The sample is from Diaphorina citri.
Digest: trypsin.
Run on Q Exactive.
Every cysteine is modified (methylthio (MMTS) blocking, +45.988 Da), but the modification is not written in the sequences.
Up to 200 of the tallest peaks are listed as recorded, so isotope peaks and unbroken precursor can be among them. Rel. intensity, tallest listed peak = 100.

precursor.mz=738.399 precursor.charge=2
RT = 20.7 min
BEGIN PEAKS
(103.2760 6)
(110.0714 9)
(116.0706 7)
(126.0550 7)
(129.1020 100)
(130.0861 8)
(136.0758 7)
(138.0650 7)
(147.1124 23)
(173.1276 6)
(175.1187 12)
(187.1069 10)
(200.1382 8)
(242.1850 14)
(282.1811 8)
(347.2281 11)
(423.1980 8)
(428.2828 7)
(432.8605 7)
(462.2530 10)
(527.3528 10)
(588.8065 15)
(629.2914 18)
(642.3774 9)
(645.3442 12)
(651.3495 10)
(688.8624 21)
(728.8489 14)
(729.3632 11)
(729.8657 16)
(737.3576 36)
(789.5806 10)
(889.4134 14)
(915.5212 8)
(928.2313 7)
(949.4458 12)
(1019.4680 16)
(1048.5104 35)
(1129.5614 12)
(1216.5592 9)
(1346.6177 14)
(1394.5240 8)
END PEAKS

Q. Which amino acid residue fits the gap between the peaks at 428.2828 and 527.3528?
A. Observed 99.0700, residue mass 99.0684, matched to valine (V).

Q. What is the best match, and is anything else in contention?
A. VSLKVDKEDDSLK (prob. 99%)

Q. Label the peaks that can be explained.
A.
129.1020,y1-H2O
1048.5104,y9
147.1124,y1
688.8624,y12²⁺
588.8065,y10²⁺
242.1850,y2-H2O
645.3442,y11²⁺
1129.5614,b10
949.4458,y8
347.2281,y3
527.3528,b5
187.1069,b2
462.2530,y4
642.3774,b6
282.1811,b3-H2O
130.0861,y1-NH3
428.2828,b4